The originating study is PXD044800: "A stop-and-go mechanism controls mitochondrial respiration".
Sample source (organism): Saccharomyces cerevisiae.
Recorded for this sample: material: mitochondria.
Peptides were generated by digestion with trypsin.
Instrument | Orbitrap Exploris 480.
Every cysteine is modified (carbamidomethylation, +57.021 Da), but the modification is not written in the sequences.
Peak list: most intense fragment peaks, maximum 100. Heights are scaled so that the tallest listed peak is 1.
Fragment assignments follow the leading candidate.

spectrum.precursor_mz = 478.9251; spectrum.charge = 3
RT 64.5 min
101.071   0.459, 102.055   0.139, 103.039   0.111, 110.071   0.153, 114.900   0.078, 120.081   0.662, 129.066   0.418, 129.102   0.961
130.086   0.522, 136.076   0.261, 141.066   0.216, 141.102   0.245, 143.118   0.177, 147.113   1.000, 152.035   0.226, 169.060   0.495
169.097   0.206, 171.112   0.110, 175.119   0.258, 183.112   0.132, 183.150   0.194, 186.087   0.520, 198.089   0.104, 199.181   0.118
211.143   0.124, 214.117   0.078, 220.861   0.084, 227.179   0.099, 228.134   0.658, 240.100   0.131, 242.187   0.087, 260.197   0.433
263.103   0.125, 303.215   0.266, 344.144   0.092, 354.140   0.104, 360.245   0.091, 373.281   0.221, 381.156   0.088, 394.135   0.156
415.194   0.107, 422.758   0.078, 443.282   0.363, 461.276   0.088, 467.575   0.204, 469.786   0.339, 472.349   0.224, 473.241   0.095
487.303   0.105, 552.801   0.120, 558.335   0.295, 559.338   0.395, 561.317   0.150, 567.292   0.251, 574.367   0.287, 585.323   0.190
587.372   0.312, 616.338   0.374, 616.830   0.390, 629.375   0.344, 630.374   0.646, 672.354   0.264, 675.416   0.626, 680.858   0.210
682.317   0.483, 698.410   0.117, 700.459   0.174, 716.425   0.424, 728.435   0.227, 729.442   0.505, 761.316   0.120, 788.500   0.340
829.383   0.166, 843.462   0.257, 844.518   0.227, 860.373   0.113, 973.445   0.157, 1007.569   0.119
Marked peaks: 147.113 [y1 +K]; 260.197 [y2 +I]; 373.281 [y3 +L]; 472.349 [y4 +V]; 587.372 [y5 +D]; 716.425 [y6 +E]; 844.518 [y7 +K]; 422.758 [y7^2]; 1007.569 [y8 +Y]; 561.317 [y9^2 +N]; 186.087 [b2 +GQ]; 129.102 [y1-H2O]; 130.086 [y1-NH3]; 242.187 [y2-H2O]; 698.410 [y6-H2O]; 552.801 [y9-NH3^2]; 616.338 [y10-H2O^2]; 616.830 [y10-NH3^2]; 680.858 [y11-NH3^2]; 169.060 [b2-NH3]; 473.241 [parent-NH3^3]; 344.144 [internal EDV]; 101.071 [imm(Q)]; 102.055 [imm(E)]; 136.076 [imm(Y)]
Proposed peptides:
- GQQNYKEDVLIK: almost certain, 99%
PTMs: none | Molecular formula: C63H103N17O21 | Monoisotopic mass: 1433.7514 Da | Mass error: +1.4 ppm | Bond coverage: 10 of 11 | From protein: Mitochondrial metal transporter 1 (MMT1, Q03218) | Protein positions: 491-502 | Protein's organism: Saccharomyces cerevisiae | Order not shown by the fragments: G1-Q2